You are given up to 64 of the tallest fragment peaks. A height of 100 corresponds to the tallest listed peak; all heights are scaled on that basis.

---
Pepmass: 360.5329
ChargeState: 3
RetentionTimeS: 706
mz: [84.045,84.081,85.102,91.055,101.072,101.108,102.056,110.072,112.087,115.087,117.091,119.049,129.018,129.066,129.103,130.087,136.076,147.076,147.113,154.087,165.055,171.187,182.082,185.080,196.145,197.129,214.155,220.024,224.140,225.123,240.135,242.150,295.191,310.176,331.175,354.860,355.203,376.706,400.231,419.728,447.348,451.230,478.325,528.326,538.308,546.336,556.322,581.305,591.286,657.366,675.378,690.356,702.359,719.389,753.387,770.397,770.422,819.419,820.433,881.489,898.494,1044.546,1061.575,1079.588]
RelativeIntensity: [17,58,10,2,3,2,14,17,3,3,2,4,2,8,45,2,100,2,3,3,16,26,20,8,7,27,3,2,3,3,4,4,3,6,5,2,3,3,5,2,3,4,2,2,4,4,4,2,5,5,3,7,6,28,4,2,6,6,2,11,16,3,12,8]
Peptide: QIEKRDKY
Confidence: confident, 99%
Other candidates: -
Elemental formula: C47H78N14O15; Calculated monoisotopic mass: 1078.5771 Da; Mass error: -0.2 ppm; Share of listed intensity explained: 48%; Cleavages seen: 5 of 7; Species: Homo sapiens
Peak assignments:
y1 +Y 182.08
y2 +K 310.18
y4 +RD 581.31
y5 2+ +K 355.20
y6 2+ +E 419.73
b2 +QI 242.15
b6 770.42
y2-NH3 2+ 147.08
y6-H2O 820.43
b2-H2O 224.14
b2-NH3 225.12
b6-NH3 753.39
b6-H2O 2+ 376.71
b7-NH3 881.49
a1 101.07
a2 214.16
precursor-NH3 3+ 354.86
precursor 1079.59
internal-KRD 400.23
internal-KRDK 528.33
Imm-E-H2O 84.05
Imm-K-NH3 84.08
Imm-K 101.11
Imm-E 102.06
Imm-R-NH3 112.09
Imm-Y 136.08

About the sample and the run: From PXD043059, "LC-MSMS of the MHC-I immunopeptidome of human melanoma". The sample was taken from Homo sapiens. The experiment did not involve protease digestion of the sample. Instrument: orbitrap.